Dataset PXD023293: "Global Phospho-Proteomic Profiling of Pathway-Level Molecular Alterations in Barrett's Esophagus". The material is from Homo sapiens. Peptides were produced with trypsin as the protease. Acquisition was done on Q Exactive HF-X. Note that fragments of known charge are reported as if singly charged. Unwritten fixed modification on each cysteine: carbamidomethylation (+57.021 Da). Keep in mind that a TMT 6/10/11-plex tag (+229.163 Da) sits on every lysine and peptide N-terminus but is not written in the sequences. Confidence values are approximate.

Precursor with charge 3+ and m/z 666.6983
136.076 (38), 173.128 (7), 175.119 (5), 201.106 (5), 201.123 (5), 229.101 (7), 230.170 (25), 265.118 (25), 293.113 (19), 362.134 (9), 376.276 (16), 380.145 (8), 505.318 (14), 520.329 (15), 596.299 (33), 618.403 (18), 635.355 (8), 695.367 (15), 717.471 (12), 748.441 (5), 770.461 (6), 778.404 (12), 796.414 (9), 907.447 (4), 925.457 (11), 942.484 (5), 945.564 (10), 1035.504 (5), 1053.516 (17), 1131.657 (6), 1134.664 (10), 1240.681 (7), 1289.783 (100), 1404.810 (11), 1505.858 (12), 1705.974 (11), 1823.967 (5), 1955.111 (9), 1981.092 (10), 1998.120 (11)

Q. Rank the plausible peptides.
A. NHDVTEQPMVLEK
Reliability: 99%
Lower-ranked matches: n/a

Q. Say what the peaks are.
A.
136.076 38 unknown
173.128 7 unknown
175.119 5 unknown
201.106 5 unknown
201.123 5 unknown
229.101 7 unknown
230.170 25 whole tag
265.118 25 unknown
293.113 19 unknown
362.134 9 unknown
376.276 16 y1
380.145 8 unknown
505.318 14 y2
520.329 15 unknown
596.299 33 b3
618.403 18 y3
635.355 8 unknown
695.367 15 b4
717.471 12 y4
748.441 5 unknown
770.461 6 unknown
778.404 12 b5-H2O
796.414 9 b5
907.447 4 b6-H2O
925.457 11 b6
942.484 5 unknown
945.564 10 y6
1035.504 5 b7-H2O
1053.516 17 b7
1131.657 6 unknown
1134.664 10 unknown
1240.681 7 unknown
1289.783 100 unknown
1404.810 11 unknown
1505.858 12 unknown
1705.974 11 unknown
1823.967 5 unknown
1955.111 9 unknown
1981.092 10 unknown
1998.120 11 unknown

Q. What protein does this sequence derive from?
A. Arylsulfatase D (ARSD, P51689), residues 261 to 273.